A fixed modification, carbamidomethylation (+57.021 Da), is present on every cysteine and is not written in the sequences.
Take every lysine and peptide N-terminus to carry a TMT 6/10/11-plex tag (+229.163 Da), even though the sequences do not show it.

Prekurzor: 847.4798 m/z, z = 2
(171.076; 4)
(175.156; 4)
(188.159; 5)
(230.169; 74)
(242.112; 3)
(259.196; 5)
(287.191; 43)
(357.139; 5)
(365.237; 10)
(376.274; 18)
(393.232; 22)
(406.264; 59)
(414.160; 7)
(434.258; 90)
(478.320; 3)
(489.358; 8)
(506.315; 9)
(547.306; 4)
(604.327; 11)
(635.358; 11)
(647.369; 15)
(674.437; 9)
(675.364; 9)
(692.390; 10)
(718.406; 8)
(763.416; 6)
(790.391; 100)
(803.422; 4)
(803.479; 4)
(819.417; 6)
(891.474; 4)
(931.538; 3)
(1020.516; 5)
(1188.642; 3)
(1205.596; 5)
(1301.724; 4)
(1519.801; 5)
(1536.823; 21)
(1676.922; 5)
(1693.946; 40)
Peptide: YLEQQEGQLK
Estimated probability: 0.99
Cleavages seen: 8 of 9
Protein: Involucrin (IVL, P07476)
Protein's organism: Homo sapiens
Order not fixed by the main ion series: G7-Q8
Fragment matches:
- whole tag, 230.169
- precursor, 1693.946
- b1, 393.232
- y1, 376.274
- b3, 635.358
- a1, 365.237
- y4, 674.437
- b2, 506.315
- y2, 489.358
- b4, 763.416
- b8, 1205.596
- b6, 1020.516
- b5, 891.474
- y5, 803.479
- y9, 1301.724
- y8, 1188.642
- y6, 931.538
- a2, 478.320

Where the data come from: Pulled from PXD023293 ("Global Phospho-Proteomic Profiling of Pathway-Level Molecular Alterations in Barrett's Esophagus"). The sample material stems from Homo sapiens. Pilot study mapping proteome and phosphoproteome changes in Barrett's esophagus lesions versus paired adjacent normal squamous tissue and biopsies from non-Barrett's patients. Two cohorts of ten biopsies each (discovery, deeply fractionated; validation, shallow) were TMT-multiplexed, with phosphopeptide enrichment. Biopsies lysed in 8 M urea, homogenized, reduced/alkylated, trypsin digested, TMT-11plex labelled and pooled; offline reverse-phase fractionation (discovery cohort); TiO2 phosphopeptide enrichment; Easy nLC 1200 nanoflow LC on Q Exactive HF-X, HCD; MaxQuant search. Recorded for this sample: material: esophageal biopsy; multiplexed: Barrett's esophagus, paired adjacent normal and non-Barrett's control biopsies. Proteolysis: trypsin. Mass spectrometer: Q Exactive HF-X. Fragments with a clear isotope pattern were recalculated as singly charged ions.